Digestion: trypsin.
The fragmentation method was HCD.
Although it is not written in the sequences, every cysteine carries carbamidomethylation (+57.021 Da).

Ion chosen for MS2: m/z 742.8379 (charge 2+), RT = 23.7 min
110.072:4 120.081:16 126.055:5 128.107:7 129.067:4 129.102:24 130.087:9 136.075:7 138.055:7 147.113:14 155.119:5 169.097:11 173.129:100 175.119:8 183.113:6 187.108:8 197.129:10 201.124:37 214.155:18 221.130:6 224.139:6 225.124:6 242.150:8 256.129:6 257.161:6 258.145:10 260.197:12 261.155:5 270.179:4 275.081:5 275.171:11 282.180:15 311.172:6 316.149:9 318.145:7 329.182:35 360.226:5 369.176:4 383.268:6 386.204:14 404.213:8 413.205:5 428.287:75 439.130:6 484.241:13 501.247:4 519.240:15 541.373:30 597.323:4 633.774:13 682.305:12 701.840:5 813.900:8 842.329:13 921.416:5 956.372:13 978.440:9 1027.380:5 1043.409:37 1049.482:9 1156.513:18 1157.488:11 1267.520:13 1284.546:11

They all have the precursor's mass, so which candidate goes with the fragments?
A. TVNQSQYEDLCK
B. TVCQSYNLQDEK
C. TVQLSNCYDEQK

Answer: C, TVQLSNCYDEQK.

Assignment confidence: 99%
Identified fragments: {"129.10": "y1-18", "130.09": "y1-17", "136.08": "imm. Y", "147.11": "y1", "173.13": "a2", "183.11": "b2-18", "201.12": "b2", "214.16": "int. QL-28", "242.15": "int. QL", "257.16": "y2-18", "258.15": "y2-17", "275.08": "int. NC", "275.17": "y2", "311.17": "b3-18", "329.18": "b3", "386.20": "y3-18", "404.21": "y3", "439.13": "int. CYD", "519.24": "y4", "633.77": "y10-18^2", "682.31": "y5", "842.33": "y6", "956.37": "y7", "1043.41": "y8", "1267.52": "y10-17", "1284.55": "y10"}